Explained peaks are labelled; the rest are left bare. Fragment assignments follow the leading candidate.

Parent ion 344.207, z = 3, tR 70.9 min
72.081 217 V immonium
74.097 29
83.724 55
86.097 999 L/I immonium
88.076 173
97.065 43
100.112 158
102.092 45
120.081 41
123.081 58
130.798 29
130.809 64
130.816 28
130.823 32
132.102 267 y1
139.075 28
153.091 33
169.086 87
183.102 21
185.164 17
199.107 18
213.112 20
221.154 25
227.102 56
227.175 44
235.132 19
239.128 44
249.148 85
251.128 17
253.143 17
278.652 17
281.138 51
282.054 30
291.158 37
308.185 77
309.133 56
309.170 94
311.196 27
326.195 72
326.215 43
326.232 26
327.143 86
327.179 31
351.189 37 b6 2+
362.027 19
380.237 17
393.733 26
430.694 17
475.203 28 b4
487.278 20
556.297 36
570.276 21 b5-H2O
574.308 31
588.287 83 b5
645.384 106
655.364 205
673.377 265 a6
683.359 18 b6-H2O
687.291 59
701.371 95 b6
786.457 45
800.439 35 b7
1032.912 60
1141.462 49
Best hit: EHAHLIVVL
Assignment confidence: 99%
Could also be: -
PTMs: none | Bonds covered: 5 of 8 | Protein: ABC-type oligopeptide transporter ABCB9 (ABCB9, Q9NP78) | Position in protein: 705-713 | Residues whose order the peaks leave open: E1-H4

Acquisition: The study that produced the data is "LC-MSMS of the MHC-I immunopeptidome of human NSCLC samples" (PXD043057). Species: Homo sapiens. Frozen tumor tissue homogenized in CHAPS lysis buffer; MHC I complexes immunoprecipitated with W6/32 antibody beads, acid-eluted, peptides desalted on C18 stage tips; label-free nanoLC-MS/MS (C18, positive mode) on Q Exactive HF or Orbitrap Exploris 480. Protease: none.